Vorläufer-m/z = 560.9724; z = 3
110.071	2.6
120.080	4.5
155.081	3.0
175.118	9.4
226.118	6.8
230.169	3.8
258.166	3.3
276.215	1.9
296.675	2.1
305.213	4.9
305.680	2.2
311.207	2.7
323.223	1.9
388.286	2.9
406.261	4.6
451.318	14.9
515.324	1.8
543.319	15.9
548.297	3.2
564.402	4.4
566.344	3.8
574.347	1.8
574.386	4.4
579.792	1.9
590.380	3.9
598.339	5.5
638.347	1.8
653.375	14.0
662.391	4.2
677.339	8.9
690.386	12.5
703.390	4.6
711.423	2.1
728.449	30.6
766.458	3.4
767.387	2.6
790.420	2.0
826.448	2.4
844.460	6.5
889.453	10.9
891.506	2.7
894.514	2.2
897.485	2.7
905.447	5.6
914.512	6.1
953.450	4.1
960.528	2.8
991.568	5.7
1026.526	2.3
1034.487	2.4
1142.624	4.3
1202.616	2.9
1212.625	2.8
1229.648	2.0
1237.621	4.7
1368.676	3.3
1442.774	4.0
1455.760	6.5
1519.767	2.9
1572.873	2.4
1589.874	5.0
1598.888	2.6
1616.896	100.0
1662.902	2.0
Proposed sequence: [TMTpro]-M[Oxidation]SVEADINGLRR
ID confidence: 99%
Monoisotopic mass: 1679.8949 Da; Error: +0.3 ppm; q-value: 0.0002; Precursor neutral mass: 1679.895 Da
Matched peaks: 728.449 [y6], 889.453 [b6-CH4SO], 175.118 [y1], 914.512 [y8], 598.339 [y5-NH3], 305.213 [whole tag], 703.390 [b4-CH4SO], 1142.624 [y10], 953.450 [b6], 1212.625 [y11-NH3], 897.485 [y8-NH3], 767.387 [b4], 826.448 [y7-NH3], 1026.526 [y9-NH3], 711.423 [y6-NH3], 1229.648 [y11], 638.347 [b3], 574.347 [b3-CH4SO]

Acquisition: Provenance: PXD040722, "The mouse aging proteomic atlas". This one is from Mus musculus. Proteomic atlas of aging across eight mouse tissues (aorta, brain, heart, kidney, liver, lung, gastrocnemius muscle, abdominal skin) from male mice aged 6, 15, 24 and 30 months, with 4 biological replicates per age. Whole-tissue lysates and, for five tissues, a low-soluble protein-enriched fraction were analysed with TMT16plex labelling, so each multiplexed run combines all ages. Recorded for this sample: strain: C57BL/6J; genotype: wild type; mixed in run: ages 6, 15, 24 and 30 months. The digest was prepared with trypsin. These spectra were measured on Orbitrap Fusion Lumos.